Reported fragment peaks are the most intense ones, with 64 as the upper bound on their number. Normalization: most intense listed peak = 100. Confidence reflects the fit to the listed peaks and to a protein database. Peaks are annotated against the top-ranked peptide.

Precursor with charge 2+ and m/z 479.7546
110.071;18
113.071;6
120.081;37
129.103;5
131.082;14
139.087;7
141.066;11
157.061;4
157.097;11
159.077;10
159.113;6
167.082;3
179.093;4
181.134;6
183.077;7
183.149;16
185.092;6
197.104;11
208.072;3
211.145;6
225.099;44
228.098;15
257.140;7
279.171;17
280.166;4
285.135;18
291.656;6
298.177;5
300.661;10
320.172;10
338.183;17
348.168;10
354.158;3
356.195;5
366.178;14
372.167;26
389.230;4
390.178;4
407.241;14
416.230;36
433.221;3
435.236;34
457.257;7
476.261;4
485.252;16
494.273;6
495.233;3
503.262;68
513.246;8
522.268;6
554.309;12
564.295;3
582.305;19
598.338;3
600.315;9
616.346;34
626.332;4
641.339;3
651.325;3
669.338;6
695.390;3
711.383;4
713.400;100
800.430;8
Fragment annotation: 110.071 [immonium H] | 120.081 [immonium F] | 131.082 [a2+] | 141.066 [b2-H2O+] | 157.097 [int SP-CO] | 159.077 [b2+] | 167.082 [int SP-H2O] | 183.149 [int PI-CO] | 185.092 [int SP] | 197.104 [int SH-CO] | 211.145 [int PI] | 225.099 [int SH] | 228.098 [b3-H2O+] | 257.140 [int HF-CO] | 279.171 [y2+] | 280.166 [int SPI-H2O] | 285.135 [int HF] | 298.177 [int SPI] | 320.172 [int ISH-H2O] | 338.183 [int ISH] | 354.158 [int SHF-H2O] | 372.167 [int SHF] | 416.230 [y3+] | 435.236 [int PISH] | 485.252 [y4-H2O+] | 503.262 [y4+] | 582.305 [int PISHF] | 598.338 [y5-H2O+] | 616.346 [y5+] | 695.390 [y6-H2O+] | 713.400 [y6+] | 800.430 [y7+]
Peptide call: ASSPISHFL
Probability: 0.95
Modified residues: none
Precursor error: +2.8 ppm
Explained intensity: 76%
Bonds covered: 6 of 8
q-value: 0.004
Measured neutral mass: 957.495 Da

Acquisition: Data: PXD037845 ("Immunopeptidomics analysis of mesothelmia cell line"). The sample under study is from Homo sapiens. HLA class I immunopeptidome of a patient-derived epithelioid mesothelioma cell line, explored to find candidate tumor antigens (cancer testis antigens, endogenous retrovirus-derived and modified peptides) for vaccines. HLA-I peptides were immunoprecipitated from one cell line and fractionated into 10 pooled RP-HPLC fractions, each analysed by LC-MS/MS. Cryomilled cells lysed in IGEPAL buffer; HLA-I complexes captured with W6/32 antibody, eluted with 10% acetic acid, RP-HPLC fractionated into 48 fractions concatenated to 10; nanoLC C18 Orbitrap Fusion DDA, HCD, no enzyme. The experiment did not involve protease digestion of the sample. MS used: Orbitrap Fusion.